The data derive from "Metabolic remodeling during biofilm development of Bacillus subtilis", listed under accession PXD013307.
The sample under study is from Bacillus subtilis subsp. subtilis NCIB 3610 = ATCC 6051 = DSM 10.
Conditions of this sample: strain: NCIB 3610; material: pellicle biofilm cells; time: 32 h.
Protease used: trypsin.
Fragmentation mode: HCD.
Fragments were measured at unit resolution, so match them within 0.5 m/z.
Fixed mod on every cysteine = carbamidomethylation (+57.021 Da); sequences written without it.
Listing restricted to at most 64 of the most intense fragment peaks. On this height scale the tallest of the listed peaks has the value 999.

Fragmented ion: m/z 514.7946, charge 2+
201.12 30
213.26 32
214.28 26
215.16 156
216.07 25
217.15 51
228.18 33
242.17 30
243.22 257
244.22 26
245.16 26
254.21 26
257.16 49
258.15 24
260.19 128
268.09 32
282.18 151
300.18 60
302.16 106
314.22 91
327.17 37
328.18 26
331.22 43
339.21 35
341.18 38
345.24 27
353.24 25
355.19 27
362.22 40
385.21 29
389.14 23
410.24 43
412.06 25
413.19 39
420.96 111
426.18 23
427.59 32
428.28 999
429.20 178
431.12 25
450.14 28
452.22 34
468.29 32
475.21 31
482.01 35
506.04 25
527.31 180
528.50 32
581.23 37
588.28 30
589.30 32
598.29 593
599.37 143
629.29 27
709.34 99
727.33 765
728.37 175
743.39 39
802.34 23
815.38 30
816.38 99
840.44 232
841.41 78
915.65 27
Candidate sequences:
1. GMIEAVPALK, probability 99%
Modified residues: none | Share of listed intensity explained: 72% | Cleavages seen: 7 of 9 | Source protein: Uncharacterized protein YqjN (yqjN, P54551) | Position in protein: 174-183 | Protein's organism: Bacillus subtilis | Residues the ladder does not order: G1-M2, L9-K10
Peak assignments: y2-H2O at 242.17, y2-NH3 at 243.22, y2 at 260.19, b3 at 302.16, y3-NH3 at 314.22, y3 at 331.22, y4-H2O at 410.24, b4-H2O at 413.19, y8^2+ at 420.96, y4 at 428.28, y4 M+1 at 429.20, b4 at 431.12, y5 at 527.31, y5 M+1 at 528.50, y6 at 598.29, y6 M+1 at 599.37, y7-H2O at 709.34, y7 at 727.33, y7 M+1 at 728.37, y8 at 840.44, y8 M+1 at 841.41